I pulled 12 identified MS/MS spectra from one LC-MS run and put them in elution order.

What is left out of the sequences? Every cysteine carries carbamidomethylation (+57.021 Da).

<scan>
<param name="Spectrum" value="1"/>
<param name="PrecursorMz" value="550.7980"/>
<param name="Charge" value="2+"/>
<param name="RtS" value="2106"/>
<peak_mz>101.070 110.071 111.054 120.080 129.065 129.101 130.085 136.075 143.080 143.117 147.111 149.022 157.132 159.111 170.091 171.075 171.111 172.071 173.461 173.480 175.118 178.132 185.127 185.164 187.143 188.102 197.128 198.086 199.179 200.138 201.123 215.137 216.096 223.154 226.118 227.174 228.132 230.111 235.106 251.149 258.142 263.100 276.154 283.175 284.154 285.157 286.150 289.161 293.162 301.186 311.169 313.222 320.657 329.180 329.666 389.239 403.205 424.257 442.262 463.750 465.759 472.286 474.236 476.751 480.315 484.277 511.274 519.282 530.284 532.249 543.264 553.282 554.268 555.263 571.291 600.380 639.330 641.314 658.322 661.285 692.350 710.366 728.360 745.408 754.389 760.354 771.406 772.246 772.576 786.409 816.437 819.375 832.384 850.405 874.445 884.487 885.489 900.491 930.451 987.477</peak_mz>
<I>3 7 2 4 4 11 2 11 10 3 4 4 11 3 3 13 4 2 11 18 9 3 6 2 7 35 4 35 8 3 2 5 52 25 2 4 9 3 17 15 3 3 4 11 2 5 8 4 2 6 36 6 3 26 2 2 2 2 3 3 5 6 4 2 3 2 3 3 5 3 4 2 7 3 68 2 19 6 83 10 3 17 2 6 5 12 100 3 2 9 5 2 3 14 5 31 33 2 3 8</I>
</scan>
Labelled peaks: 175.118 [y1], 289.161 [y3], 403.205 [y4], 474.236 [y5], 571.291 [y6], 286.150 [y6 2+], 658.322 [y7], 329.666 [y7 2+], 771.406 [y8], 884.487 [y9], 216.096 [b2], 329.180 [b3], 442.262 [b4], 554.268 [y6-NH3], 320.657 [y7-H2O 2+], 754.389 [y8-NH3], 198.086 [b2-H2O], 311.169 [b3-H2O], 424.257 [b4-H2O], 188.102 [a2], 301.186 [a3], 172.071 [internal-NG], 187.143 [internal-TI-CO], 197.128 [internal-TI-H2O], 199.179 [internal-IL-CO], 201.123 [internal-LS], 215.137 [internal-TI], 227.174 [internal-IL], 885.489 [y9 iso1]
Peptide: NTILSPANGGR picked at isotope +1 (99%)
Monoisotopic mass: 1098.5782 Da; Intensity explained: 58%; Bonds covered: 8 of 10; Source protein: Collagen alpha-3(VI) chain-like protein (ROHU_018803, A0A498NB91); Species: Labeo rohita

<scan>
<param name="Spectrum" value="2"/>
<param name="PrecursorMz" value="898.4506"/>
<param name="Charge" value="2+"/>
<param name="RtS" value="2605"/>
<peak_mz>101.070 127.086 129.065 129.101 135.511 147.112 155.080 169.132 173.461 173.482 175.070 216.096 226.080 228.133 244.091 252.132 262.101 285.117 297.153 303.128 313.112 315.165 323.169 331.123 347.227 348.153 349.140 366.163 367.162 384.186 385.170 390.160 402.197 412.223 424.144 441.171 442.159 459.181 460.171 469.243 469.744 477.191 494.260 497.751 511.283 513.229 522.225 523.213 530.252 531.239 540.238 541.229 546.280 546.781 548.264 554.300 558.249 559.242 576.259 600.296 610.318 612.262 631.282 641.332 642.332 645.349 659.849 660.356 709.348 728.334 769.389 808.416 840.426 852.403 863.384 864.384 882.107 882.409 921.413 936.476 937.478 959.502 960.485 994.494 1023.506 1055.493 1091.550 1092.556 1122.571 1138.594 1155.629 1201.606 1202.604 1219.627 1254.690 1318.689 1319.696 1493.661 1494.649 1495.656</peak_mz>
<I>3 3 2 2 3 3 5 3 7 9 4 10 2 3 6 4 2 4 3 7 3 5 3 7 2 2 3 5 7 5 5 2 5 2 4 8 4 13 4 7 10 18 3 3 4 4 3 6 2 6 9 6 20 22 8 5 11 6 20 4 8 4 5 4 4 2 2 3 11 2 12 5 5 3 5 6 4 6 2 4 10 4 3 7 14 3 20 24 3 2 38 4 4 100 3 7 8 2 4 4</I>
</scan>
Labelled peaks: 147.112 [y1], 347.227 [y3], 494.260 [y4], 709.348 [y6], 808.416 [y7], 936.476 [y8], 1023.506 [y9], 1122.571 [y10], 1219.627 [y11], 610.318 [y11 2+], 1318.689 [y12], 659.849 [y12 2+], 175.070 [b2], 262.101 [b3], 477.191 [b5], 576.259 [b6], 129.101 [y1-H2O], 645.349 [y6-CH4SO], 959.502 [y9-CH4SO], 1155.629 [y11-CH4SO], 1201.606 [y11-H2O], 1202.604 [y11-NH3], 1254.690 [y12-CH4SO], 244.091 [b3-H2O], 331.123 [b4-H2O], 459.181 [b5-H2O], 558.249 [b6-H2O], 548.264 [a6], 285.117 [internal-SSQ-H2O], 297.153 [internal-SQV-H2O], 303.128 [internal-SSQ], 315.165 [internal-SQV], 390.160 [internal-SSSQ], 402.197 [internal-SSQV], 511.283 [internal-PVSQV], 101.070 [imm(Q)], 660.356 [y12 2+ iso1], 937.478 [y8 iso1], 1319.696 [y12 iso1]
Peptide: SSSSQVPVSQVSQM(+15.99)SIK picked at isotope +1 (99%)
Monoisotopic mass: 1793.8829 Da; Intensity explained: 51%; Bonds covered: 12 of 16; Source protein: Type I cytoskeletal 18 (ROHU_030168, A0A498L7I0); Species: Labeo rohita

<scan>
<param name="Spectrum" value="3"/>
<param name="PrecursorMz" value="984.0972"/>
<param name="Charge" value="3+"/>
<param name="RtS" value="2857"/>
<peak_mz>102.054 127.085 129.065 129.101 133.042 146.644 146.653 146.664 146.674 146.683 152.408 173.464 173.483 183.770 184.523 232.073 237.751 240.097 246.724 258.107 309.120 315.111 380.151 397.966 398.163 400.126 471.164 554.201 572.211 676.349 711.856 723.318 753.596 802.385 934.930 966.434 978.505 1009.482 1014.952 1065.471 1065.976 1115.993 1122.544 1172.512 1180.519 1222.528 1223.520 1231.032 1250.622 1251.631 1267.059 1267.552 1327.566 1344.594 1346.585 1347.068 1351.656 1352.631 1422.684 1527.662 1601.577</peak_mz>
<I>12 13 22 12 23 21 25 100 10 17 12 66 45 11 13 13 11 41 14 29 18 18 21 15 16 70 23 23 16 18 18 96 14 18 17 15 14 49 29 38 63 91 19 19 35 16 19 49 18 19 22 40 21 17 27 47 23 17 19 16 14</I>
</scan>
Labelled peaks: 723.318 [y6], 1009.482 [y9], 1250.622 [y12], 1351.656 [y13], 711.856 [y14 2+], 934.930 [y18 2+], 1014.952 [y19 2+], 1065.471 [y20 2+], 1115.993 [y21 2+], 1180.519 [y22 2+], 1231.032 [y23 2+], 1346.585 [y25 2+], 258.107 [b2], 1222.528 [y23-NH3 2+], 240.097 [b2-H2O], 400.126 [b3-H2O], 471.164 [b4-H2O], 572.211 [b5-H2O], 102.054 [a1], 129.065 [internal-GA], 232.073 [internal-CA], 133.042 [imm(C(cam))], 1065.976 [y20 2+ iso1], 1251.631 [y12 iso1]
Peptide: EQCATETTCCSAQATGAIGTKPFCSGR picked at isotope +1 (90%)
Monoisotopic mass: 2948.2521 Da; Intensity explained: 50%; Bonds covered: 12 of 26

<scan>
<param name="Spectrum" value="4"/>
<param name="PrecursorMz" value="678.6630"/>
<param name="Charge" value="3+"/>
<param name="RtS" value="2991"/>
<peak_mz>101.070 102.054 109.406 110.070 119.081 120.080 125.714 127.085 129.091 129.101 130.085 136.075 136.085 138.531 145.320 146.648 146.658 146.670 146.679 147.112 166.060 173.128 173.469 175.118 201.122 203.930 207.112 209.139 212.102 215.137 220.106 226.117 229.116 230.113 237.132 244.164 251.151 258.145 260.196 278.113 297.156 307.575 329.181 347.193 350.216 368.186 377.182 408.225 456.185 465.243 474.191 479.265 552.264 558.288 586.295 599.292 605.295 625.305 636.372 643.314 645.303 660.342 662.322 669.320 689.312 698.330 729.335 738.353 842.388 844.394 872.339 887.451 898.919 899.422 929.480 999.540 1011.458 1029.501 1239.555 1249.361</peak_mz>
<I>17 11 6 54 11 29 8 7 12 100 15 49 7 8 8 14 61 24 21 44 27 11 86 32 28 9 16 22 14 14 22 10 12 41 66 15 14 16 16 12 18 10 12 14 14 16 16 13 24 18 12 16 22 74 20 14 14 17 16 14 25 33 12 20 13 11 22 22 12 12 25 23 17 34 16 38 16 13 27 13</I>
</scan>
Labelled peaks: 147.112 [y1], 347.193 [y3], 558.288 [y5], 887.451 [y8], 842.388 [y15 2+], 898.919 [y16 2+], 645.303 [y17 3+], 237.132 [b2], 350.216 [b3], 465.243 [b4], 738.353 [b13 2+], 129.101 [y1-H2O], 130.085 [y1-NH3], 258.145 [y2-H2O], 329.181 [y3-H2O], 729.335 [b13-H2O 2+], 209.139 [a2], 101.070 [imm(Q)], 102.054 [imm(E)], 110.070 [imm(H)], 899.422 [y16 2+ iso1]
Peptide: VHLDVQMGEHTIDPNAEK picked at isotope +1 (85%)
Monoisotopic mass: 2031.9684 Da; Intensity explained: 36%; Bonds covered: 8 of 17

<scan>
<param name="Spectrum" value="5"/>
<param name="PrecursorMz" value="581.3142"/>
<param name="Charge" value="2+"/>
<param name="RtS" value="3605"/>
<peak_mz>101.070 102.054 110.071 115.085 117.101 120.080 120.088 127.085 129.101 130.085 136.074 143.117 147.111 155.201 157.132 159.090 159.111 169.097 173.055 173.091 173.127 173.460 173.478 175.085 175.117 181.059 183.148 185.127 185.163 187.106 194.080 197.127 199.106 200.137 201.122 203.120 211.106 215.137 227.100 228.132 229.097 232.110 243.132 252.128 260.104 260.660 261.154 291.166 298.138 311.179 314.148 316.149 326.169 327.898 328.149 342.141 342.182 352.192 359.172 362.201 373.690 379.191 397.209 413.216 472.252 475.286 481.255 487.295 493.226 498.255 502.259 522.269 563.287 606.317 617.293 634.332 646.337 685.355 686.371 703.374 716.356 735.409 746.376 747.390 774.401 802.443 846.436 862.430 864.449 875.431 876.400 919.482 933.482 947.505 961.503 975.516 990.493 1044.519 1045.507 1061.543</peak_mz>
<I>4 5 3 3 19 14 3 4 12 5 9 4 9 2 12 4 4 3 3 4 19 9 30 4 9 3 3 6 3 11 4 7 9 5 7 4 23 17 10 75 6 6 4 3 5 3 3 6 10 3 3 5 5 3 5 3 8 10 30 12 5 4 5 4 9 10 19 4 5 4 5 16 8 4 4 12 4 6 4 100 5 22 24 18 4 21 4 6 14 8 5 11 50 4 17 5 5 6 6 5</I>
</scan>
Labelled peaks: 147.111 [y1], 291.166 [y3], 362.201 [y4], 475.286 [y5], 606.317 [y6], 703.374 [y7], 352.192 [y7 2+], 802.443 [y8], 933.482 [y9], 1061.543 [y10], 228.132 [b2], 359.172 [b3], 129.101 [y1-H2O], 130.085 [y1-NH3], 1044.519 [y10-NH3], 522.269 [y10-H2O 2+], 211.106 [b2-NH3], 342.141 [b3-NH3], 200.137 [a2], 342.182 [internal-PML], 413.216 [internal-PMLA], 101.070 [imm(Q)]
Peptide: VQMVPMLAGSK picked at isotope +1 (99%)
Monoisotopic mass: 1159.6093 Da; Intensity explained: 42%; Bonds covered: 9 of 10

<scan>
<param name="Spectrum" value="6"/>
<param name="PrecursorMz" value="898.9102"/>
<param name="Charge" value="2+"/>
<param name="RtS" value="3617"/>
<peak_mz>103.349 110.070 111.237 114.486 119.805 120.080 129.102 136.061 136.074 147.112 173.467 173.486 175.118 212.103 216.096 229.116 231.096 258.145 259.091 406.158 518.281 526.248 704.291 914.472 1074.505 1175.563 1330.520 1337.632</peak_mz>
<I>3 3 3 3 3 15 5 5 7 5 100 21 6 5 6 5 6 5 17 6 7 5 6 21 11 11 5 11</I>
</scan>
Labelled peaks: 147.112 [y1], 518.281 [y4], 914.472 [y8], 1074.505 [y9], 1175.563 [y10], 259.091 [b2], 406.158 [b3], 129.102 [y1-H2O], 258.145 [y2-H2O], 704.291 [b6-H2O], 231.096 [a2], 526.248 [internal-PADIE], 120.080 [imm(F)]
Peptide: EEFSQTCPADIEIEK picked at isotope +1 (99%)
Monoisotopic mass: 1794.7982 Da; Intensity explained: 40%; Bonds covered: 7 of 14; Source protein: Chloride intracellular channel protein (ROHU_032303, A0A498LIJ7); Species: Labeo rohita

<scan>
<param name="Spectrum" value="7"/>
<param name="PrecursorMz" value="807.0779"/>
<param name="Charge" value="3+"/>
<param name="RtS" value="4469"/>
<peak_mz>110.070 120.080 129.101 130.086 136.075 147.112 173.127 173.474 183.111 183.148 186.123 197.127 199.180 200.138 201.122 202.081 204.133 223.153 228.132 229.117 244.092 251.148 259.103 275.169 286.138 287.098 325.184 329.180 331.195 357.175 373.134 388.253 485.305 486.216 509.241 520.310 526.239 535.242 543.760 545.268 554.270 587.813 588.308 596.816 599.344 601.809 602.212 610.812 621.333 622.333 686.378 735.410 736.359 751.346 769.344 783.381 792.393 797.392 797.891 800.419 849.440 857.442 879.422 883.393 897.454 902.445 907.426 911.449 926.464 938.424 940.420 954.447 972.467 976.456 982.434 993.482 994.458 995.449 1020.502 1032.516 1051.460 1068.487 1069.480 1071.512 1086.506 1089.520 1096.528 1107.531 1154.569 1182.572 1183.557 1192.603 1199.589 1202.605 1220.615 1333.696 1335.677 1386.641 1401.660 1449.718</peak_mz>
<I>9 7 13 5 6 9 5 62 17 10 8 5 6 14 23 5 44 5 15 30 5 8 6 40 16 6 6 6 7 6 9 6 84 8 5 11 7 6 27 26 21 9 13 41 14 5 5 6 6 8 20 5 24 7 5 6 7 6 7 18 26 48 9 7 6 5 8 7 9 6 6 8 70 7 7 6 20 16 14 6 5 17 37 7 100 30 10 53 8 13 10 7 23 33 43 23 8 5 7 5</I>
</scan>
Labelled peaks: 147.112 [y1], 204.133 [y2], 275.169 [y3], 388.253 [y4], 485.305 [y5], 599.344 [y6], 686.378 [y7], 800.419 [y8], 857.442 [y9], 972.467 [y10], 1086.506 [y11], 543.760 [y11 2+], 1199.589 [y12], 229.117 [b2], 286.138 [b3], 357.175 [b4], 486.216 [b5], 736.359 [b7], 849.440 [b8], 1020.502 [b10], 1107.531 [b11], 554.270 [b11 2+], 1220.615 [b12], 610.812 [b12 2+], 1333.696 [b13], 129.101 [y1-H2O], 130.086 [y1-NH3], 186.123 [y2-H2O], 1069.480 [y11-NH3], 535.242 [y11-NH3 2+], 1182.572 [y12-NH3], 902.445 [y18-NH3 2+], 1089.520 [b11-H2O], 545.268 [b11-H2O 2+], 1202.605 [b12-H2O], 601.809 [b12-H2O 2+], 201.122 [a2], 329.180 [a4], 200.138 [internal-LN-CO], 202.081 [internal-NS], 223.153 [internal-IH-CO], 228.132 [internal-LN], 244.092 [internal-DGA], 251.148 [internal-IH], 259.103 [internal-GNS], 287.098 [internal-NN(+0.98)G], 325.184 [internal-NPL], 373.134 [internal-DGAE], 110.070 [imm(H)]
Peptide: LDGAEIHIGNSLLNN(+0.98)GNSNPLAGK (99%)
Monoisotopic mass: 2418.2139 Da; Intensity explained: 69%; Bonds covered: 20 of 23

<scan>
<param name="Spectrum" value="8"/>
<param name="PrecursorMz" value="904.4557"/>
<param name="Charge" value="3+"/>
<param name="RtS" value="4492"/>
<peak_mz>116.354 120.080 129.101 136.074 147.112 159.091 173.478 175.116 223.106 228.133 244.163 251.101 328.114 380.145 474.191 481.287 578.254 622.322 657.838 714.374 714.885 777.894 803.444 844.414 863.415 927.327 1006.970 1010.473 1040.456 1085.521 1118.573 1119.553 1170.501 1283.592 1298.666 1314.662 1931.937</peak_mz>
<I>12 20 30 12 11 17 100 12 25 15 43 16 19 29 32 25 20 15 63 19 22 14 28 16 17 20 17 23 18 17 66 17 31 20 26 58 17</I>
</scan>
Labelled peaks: 147.112 [y1], 244.163 [y2], 863.415 [y9], 1010.473 [y10], 1170.501 [y11], 1283.592 [y12], 481.287 [b4], 803.444 [b7], 622.322 [b11 2+], 1314.662 [b12], 657.838 [b12 2+], 714.374 [b13 2+], 129.101 [y1-H2O], 1931.937 [b17-NH3], 328.114 [internal-PDD], 120.080 [imm(F)]
Peptide: QRPVPPQPDDLAIICFTSGTTGDPK picked at isotope +1 (90%)
Monoisotopic mass: 2709.3432 Da; Intensity explained: 46%; Bonds covered: 10 of 24; Source protein: Long-chain-fatty-acid--CoA ligase (H4Q32_021217, A0ABQ8M2L5); Species: Labeo rohita

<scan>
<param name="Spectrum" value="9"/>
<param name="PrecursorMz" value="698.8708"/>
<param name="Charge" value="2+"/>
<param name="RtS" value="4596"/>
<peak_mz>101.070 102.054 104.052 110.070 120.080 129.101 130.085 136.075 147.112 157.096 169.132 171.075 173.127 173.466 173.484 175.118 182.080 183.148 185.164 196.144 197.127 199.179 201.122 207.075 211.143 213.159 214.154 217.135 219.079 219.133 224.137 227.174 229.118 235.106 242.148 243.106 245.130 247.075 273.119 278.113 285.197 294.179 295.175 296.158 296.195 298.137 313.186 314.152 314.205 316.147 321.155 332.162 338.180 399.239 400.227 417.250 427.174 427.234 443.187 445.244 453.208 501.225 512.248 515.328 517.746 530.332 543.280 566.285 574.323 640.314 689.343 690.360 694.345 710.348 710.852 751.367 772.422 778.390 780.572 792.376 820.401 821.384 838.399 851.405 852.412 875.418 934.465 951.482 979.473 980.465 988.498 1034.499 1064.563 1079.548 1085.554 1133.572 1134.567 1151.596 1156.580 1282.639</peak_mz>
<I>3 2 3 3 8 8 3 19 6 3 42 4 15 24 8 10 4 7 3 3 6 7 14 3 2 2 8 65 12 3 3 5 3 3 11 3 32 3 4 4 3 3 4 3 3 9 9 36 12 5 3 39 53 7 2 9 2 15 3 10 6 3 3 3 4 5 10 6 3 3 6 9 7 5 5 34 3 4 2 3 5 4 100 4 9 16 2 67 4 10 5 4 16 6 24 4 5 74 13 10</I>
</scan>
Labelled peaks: 175.118 [y1], 338.180 [y2], 453.208 [y3], 566.285 [y4], 694.345 [y5], 751.367 [y6], 838.399 [y7], 951.482 [y8], 1064.563 [y9], 1151.596 [y10], 1282.639 [y11], 245.130 [b2], 332.162 [b3], 445.244 [b4], 321.155 [y2-NH3], 1134.567 [y10-NH3], 314.152 [b3-H2O], 427.234 [b4-H2O], 217.135 [a2], 417.250 [a4], 173.127 [internal-SL-CO], 199.179 [internal-LL-CO], 201.122 [internal-SL], 214.154 [internal-QL-CO], 219.079 [internal-MS], 227.174 [internal-LL], 229.118 [internal-LD], 242.148 [internal-QL], 273.119 [internal-SGQ], 296.195 [internal-SLL-H2O], 314.205 [internal-SLL], 101.070 [imm(Q)], 104.052 [imm(M)], 136.075 [imm(Y)]
Peptide: IMSLLSGQLDYR picked at isotope +1 (99%)
Monoisotopic mass: 1394.7228 Da; Intensity explained: 65%; Bonds covered: 11 of 11

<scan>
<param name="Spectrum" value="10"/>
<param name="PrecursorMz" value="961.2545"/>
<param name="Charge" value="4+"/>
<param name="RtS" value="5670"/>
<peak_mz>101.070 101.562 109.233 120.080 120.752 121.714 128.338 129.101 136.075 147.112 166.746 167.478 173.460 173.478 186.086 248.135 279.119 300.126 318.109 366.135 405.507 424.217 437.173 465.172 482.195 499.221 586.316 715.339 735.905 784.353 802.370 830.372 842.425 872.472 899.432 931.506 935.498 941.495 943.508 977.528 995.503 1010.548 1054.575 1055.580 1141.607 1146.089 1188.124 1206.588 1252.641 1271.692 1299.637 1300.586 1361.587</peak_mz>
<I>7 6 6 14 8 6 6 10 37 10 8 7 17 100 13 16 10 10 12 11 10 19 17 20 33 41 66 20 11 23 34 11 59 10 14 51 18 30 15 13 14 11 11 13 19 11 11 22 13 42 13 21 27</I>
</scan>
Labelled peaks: 147.112 [y1], 586.316 [y5], 842.425 [y8], 941.495 [y9], 1054.575 [y10], 1141.607 [y11], 186.086 [b2], 300.126 [b3], 499.221 [b6], 1300.586 [b14], 129.101 [y1-H2O], 1252.641 [y12-NH3], 482.195 [b6-NH3], 424.217 [internal-PPGTA], 101.070 [imm(Q)], 136.075 [imm(Y)], 1055.580 [y10 iso1]
Peptide: NANAGAPPGTAYQSPPPIGVSLAGLAQAQSLVGAQPNVEK picked at isotope +1 (90%)
Monoisotopic mass: 3839.9806 Da; Intensity explained: 39%; Bonds covered: 10 of 39

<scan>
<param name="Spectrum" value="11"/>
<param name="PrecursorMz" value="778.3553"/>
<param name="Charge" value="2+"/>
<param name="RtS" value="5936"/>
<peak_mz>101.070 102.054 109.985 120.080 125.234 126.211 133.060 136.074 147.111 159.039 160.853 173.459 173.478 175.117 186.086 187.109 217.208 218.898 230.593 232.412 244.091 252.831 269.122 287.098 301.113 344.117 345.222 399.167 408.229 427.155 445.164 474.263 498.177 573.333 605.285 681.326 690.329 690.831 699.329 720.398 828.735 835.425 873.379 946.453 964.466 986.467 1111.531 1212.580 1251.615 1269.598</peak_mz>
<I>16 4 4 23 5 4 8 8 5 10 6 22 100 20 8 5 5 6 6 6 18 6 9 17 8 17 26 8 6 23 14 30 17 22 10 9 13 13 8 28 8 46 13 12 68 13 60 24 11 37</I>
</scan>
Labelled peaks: 175.117 [y1], 345.222 [y3], 474.263 [y4], 573.333 [y5], 720.398 [y6], 835.425 [y7], 964.466 [y8], 1111.531 [y9], 1212.580 [y10], 1269.598 [y11], 699.329 [y12 2+], 159.039 [b1], 287.098 [b2], 344.117 [b3], 445.164 [b4], 946.453 [y8-H2O], 690.329 [y12-H2O 2+], 427.155 [b4-H2O], 186.086 [internal-QG], 101.070 [imm(Q)], 102.054 [imm(E)], 120.080 [imm(F)], 690.831 [y12-H2O 2+ iso1]
Peptide: (+43.01)-DQGTFEDFVEGLR (90%)
Monoisotopic mass: 1554.6951 Da; Intensity explained: 62%; Bonds covered: 11 of 12

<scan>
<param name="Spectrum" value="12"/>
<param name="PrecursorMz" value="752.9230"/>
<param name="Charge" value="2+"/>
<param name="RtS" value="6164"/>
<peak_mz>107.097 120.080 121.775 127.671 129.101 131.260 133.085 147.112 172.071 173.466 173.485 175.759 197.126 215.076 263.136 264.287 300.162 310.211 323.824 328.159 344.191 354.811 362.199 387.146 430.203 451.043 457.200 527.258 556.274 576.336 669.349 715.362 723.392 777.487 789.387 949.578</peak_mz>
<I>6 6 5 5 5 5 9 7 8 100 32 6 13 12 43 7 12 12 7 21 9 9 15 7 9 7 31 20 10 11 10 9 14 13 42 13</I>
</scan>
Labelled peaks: 147.112 [y1], 362.199 [y3], 576.336 [y5], 723.392 [y6], 949.578 [y8], 215.076 [b2], 328.159 [b3], 457.200 [b4], 556.274 [b5], 669.349 [b6], 129.101 [y1-H2O], 344.191 [y3-H2O], 300.162 [a3], 120.080 [imm(F)]
Peptide: (+43.01)-GNLEVLLFTIQSK (85%)
Monoisotopic mass: 1503.8297 Da; Intensity explained: 32%; Bonds covered: 9 of 12

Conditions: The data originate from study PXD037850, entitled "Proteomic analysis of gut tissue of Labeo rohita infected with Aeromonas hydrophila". The sample was taken from Labeo rohita. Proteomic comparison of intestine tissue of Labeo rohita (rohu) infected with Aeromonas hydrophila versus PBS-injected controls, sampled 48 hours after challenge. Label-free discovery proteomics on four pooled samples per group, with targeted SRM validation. Sample details: material: intestine tissue; treatment: vehicle (PBS injection); time: 48 hours post infection. The protein sample was treated with trypsin for digestion. MS/MS on Orbitrap Fusion, fragmentation by HCD.